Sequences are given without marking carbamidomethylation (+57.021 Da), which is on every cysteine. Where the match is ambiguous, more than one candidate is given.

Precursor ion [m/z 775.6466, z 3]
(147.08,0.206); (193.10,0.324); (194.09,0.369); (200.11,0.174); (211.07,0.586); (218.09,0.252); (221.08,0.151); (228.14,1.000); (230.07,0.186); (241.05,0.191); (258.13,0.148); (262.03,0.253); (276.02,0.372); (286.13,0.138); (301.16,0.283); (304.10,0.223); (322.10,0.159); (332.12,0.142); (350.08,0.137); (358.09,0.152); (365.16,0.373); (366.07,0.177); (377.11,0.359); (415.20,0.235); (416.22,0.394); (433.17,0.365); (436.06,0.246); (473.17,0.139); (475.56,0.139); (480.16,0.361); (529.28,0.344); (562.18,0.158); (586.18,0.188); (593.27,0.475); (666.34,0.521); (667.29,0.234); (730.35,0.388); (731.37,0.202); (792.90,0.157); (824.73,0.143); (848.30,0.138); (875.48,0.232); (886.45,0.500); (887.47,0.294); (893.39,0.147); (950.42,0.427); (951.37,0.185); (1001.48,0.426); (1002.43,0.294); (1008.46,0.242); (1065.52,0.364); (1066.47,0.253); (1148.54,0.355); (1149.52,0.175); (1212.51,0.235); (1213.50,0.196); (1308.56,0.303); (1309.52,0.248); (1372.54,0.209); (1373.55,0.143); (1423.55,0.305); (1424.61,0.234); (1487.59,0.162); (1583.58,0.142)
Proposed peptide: VQEGYTCDCFDGYHLDM[+15.9949]AK
Match confidence: near certain, 99%
PTMs: oxidation on M17
Calculated mass: 2323.9184 Da
Precursor mass error: -0.2 ppm
Share of listed intensity explained: 39%
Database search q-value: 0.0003
Stretches of unproven order: V1-Q2, E3-T6
Fragment ions:
(147.08,0.206) "y1"; (193.10,0.324) "?"; (194.09,0.369) "?"; (200.11,0.174) "a2 or y2-18"; (211.07,0.586) "b2-17"; (218.09,0.252) "y2"; (221.08,0.151) "?"; (228.14,1.000) "b2"; (230.07,0.186) "?"; (241.05,0.191) "y4^2"; (258.13,0.148) "?"; (262.03,0.253) "?"; (276.02,0.372) "?"; (286.13,0.138) "?"; (301.16,0.283) "?"; (304.10,0.223) "?"; (322.10,0.159) "?"; (332.12,0.142) "?"; (350.08,0.137) "?"; (358.09,0.152) "?"; (365.16,0.373) "y3"; (366.07,0.177) "?"; (377.11,0.359) "?"; (415.20,0.235) "?"; (416.22,0.394) "?"; (433.17,0.365) "?"; (436.06,0.246) "?"; (473.17,0.139) "?"; (475.56,0.139) "?"; (480.16,0.361) "y4"; (529.28,0.344) "?"; (562.18,0.158) "?"; (586.18,0.188) "?"; (593.27,0.475) "y5"; (666.34,0.521) "?"; (667.29,0.234) "?"; (730.35,0.388) "y6"; (731.37,0.202) "y6 isotope"; (792.90,0.157) "?"; (824.73,0.143) "y13^2"; (848.30,0.138) "?"; (875.48,0.232) "?"; (886.45,0.500) "?"; (887.47,0.294) "?"; (893.39,0.147) "y7"; (950.42,0.427) "y8"; (951.37,0.185) "y8 isotope"; (1001.48,0.426) "?"; (1002.43,0.294) "?"; (1008.46,0.242) "?"; (1065.52,0.364) "y9"; (1066.47,0.253) "y9 isotope"; (1148.54,0.355) "?"; (1149.52,0.175) "?"; (1212.51,0.235) "y10"; (1213.50,0.196) "y10 isotope"; (1308.56,0.303) "?"; (1309.52,0.248) "?"; (1372.54,0.209) "y11"; (1373.55,0.143) "y11 isotope"; (1423.55,0.305) "?"; (1424.61,0.234) "?"; (1487.59,0.162) "y12"; (1583.58,0.142) "?"

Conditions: The enzyme used for digestion was trypsin. Fragmented using HCD. The fragment scans are low resolution (about ±0.5 m/z).